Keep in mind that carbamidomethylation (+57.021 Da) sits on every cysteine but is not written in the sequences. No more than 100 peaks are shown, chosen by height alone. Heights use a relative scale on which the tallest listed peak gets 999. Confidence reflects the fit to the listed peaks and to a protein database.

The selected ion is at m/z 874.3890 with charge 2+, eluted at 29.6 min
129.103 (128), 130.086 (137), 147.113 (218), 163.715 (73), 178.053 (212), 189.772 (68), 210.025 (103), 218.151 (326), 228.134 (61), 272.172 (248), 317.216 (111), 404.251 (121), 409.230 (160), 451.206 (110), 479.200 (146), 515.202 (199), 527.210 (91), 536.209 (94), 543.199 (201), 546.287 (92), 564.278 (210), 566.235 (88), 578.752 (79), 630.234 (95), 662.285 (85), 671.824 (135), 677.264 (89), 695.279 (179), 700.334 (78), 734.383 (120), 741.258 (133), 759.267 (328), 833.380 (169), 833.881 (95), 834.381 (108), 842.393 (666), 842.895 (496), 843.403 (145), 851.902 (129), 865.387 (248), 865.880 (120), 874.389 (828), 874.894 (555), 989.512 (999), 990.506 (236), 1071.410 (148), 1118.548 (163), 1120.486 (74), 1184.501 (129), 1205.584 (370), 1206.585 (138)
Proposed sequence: SNM(+15.99)GHSEPASGLCSVAK
Certainty: 0.99
Molecular formula: C69H114N22O27S2
Precursor mass error: -1.8 ppm
Bond coverage: 12 of 16
Measured neutral mass: 1746.763 Da
Fragment annotation: y1-H2O+ at 129.103; y1-NH3+ at 130.086; y1+ at 147.113; y2+ at 218.151; y3+ at 317.216; y4+ at 404.251; b5-CH4SO+ at 479.200; a5+ at 515.202; b11-H2O++ at 527.210; b11++ at 536.209; b5+ at 543.199; y5+ at 564.278; b6-CH4SO+ at 566.235; b6+ at 630.234; y13++ at 671.824; b7-CH4SO+ at 695.279; y14++ at 700.334; y7+ at 734.383; b7-H2O+ at 741.258; b7+ at 759.267; parent-CH4SO++ at 842.393; parent-CH4SO++ M+1 at 842.895; parent-CH4SO++ M+2 at 843.403; parent-H2O++ at 865.387; parent++ at 874.389; parent++ M+1 at 874.894; y10+ at 989.512; b11+ at 1071.410; y11+ at 1118.548; b12+ at 1184.501; y12+ at 1205.584; y12+ M+1 at 1206.585

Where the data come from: Proteins were cut into peptides with trypsin. MS/MS on Q Exactive, fragmentation by HCD.